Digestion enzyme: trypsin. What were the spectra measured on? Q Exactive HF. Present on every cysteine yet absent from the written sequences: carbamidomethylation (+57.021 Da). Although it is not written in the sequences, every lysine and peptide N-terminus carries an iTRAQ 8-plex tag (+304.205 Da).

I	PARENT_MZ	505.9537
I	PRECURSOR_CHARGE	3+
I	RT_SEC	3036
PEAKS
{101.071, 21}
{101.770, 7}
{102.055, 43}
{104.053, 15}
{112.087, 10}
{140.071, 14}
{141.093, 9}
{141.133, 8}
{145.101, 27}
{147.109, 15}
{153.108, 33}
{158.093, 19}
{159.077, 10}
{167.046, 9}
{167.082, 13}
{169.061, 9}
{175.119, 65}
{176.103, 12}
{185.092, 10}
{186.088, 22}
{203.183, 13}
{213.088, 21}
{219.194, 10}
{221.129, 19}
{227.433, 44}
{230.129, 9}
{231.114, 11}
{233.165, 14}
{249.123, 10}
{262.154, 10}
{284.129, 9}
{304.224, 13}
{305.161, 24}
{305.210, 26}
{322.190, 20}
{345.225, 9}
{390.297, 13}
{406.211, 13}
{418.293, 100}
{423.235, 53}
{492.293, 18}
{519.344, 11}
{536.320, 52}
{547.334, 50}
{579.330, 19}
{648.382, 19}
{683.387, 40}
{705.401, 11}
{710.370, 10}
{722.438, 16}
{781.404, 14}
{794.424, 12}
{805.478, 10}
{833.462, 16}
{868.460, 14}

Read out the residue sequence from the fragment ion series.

The neutral mass is 1514.839 Da for the 3+ precursor at m/z 505.9537.

y ladder from the C-terminus, baseline water + proton = 19.018:
y1 175.119: +156.101 = R
y2 322.190: +147.071 = F
y3 423.235: +101.045 = T
y4 536.320: +113.085 = L/I
y5 683.387: +147.067 = F
y7 868.460: +185.073 = tentatively A + N, or G + Q, order unknown
MH+ - last y ion: 647.39 = a gap (residues unknown)

Take a proton (1.007) as the start and read the b series from the N-terminus:
b1 418.293: +417.286 = L/I with the terminal +304.21
b2 547.334: +129.041 = E
b3 648.382: +101.048 = T
b4 705.401: +57.019 = G
b5 833.462: +128.061 = Q

The match is the peptide LETGQFLTFR. Its calculated mass is 1514.840 Da. The steps do not tell L from I, so the letters chosen there are not shown by the ladders.

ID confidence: 99%
Peaks accounted for: {"b1": 418.293, "y1": 175.119, "y3": 423.235, "y4": 536.320, "b2": 547.334, "imm(E)": 102.055, "y5": 683.387, "whole tag": 305.210, "y2-17": 305.161, "imm(Q)": 101.071, "y2": 322.190, "internal TF-28": 221.129, "y1-17": 158.093, "b3": 648.382, "b5": 833.462, "y7": 868.460, "a1": 390.297, "y3-17": 406.211, "y6-17": 794.424, "a2": 519.344, "b4": 705.401, "imm(R-17)": 112.087, "internal TF": 249.123, "internal TG": 159.077}